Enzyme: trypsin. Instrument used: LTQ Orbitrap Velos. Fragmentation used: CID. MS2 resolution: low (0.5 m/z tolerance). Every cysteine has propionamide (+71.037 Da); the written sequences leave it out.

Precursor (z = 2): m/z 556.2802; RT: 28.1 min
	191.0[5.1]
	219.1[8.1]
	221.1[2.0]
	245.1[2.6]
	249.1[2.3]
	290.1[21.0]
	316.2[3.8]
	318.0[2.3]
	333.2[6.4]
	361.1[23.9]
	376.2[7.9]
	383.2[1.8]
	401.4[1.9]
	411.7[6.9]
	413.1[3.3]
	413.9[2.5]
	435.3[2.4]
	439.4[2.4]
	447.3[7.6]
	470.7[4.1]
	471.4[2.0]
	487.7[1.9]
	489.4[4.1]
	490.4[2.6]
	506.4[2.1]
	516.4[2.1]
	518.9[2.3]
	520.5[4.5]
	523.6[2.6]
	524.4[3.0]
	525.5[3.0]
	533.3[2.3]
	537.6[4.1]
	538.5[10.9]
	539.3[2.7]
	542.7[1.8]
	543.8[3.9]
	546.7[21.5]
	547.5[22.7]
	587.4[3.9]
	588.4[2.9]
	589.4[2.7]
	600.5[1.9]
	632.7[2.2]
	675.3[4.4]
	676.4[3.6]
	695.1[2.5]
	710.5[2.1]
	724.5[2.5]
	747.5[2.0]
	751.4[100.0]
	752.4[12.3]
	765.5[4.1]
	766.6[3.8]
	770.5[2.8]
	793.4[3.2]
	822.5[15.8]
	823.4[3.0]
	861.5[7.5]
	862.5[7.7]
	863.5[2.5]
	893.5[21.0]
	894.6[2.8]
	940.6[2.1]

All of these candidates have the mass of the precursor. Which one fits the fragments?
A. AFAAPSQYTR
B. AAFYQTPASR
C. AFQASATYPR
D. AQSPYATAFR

A
Matched b and y fragment ions: 11 for A, 5 for B, 7 for C and 3 for D.

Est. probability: 0.99
Fragment ions: y6 = 751.4; b4 = 361.1; precursor-H2O++ = 547.5; y8 = 893.5; b3 = 290.1; y7 = 822.5; y6 isotope = 752.4; b2 = 219.1; y6++ = 376.2; y7++ = 411.7; a4 = 333.2; a2 = 191.0; y7 isotope = 823.4; y8 isotope = 894.6